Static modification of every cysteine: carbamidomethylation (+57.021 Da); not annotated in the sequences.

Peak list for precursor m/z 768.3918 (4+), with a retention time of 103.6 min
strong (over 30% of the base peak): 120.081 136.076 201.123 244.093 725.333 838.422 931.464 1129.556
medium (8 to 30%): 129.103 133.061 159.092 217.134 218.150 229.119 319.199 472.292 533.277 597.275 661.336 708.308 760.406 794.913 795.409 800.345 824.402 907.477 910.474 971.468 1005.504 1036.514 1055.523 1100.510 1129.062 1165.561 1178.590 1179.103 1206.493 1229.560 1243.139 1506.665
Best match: DQVPFKVFTFWSENEKPEVRRFGVE
Confidence: fairly high, 90%
Formula: C143H208N36O40
Mass error: +1.1 ppm
Explained intensity: 39%
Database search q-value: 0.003
From protein: Sequestosome-1-like isoform X1 (LOC113496361, A0A7E5VT66)
Protein positions: 3-27
Observed mass: 3069.538 Da
Order not fixed by the main ion series: D1-Q2, V3-K6, T9-F10, E13-E25
Peak labels: {"F immonium": 120.081, "W immonium": 159.092, "y2-18": 229.119, "b2": 244.093, "int VPFK": 472.292, "y13^2+": 794.913, "y13^2+ M+1": 795.409, "y14^2+": 838.422, "y15^2+": 931.464, "y17^2+": 1055.523, "y18^2+": 1129.062, "y18^2+ M+1": 1129.556, "y19^2+": 1178.590}

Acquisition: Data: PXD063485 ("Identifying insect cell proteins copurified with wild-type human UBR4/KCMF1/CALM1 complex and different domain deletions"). Taxon: Trichoplusia ni. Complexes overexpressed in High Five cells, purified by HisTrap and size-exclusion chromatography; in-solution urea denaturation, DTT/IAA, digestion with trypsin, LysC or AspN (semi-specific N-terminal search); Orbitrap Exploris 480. Sample conditions: strain: High Five cells; material: purified recombinant human UBR4/KCMF1/CALM1 complex with copurified insect proteins; extract: HisTrap affinity and size-exclusion purification. The sample was digested using Asp-N. Fragment spectra were generated by HCD and measured on Orbitrap Exploris 480.